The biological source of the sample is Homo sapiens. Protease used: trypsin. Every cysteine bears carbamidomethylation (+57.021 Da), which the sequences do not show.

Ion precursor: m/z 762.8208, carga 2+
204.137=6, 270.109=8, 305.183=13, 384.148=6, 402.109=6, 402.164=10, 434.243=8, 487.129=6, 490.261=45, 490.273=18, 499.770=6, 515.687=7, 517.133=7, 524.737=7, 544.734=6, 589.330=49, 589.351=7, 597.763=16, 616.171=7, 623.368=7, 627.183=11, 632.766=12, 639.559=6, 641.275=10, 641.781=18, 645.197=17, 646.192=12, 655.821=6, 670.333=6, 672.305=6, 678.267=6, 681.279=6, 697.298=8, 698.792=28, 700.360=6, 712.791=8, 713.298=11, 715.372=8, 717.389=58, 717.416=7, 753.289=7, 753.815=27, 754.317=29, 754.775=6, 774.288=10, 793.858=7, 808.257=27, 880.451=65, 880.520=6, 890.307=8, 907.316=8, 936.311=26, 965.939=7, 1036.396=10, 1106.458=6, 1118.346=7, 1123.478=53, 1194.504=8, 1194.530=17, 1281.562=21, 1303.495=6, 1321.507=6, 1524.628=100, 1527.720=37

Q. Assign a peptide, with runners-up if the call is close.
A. GADSAY[Phospho]YQVGQTGK
Reliability: 0.99
Also possible: nothing close

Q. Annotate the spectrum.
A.
ion	m/z
y2	204.137
y3	305.183
b5-18	384.148
int SAY[Phospho]	402.109
b5	402.164
y5	490.261
int DSAY[Phospho]	517.133
y6	589.330
y10(2+)	597.763
b6-18	627.183
y11-17(2+)	632.766
y11(2+)	641.275
b6	645.197
y12(2+)	698.792
y7-17	700.360
y7	717.389
precursor-18(2+)	753.815
precursor-17(2+)	754.317
b7	808.257
y8	880.451
b8	936.311
y9-17	1106.458
y9	1123.478
y10	1194.530
y11	1281.562
b12-18	1303.495
b12	1321.507
precursor	1524.628

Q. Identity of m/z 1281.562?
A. The peak at m/z 1281.562 comes from y11, that is, the last 11 residues (SAYYQVGQTGK), charge 1+.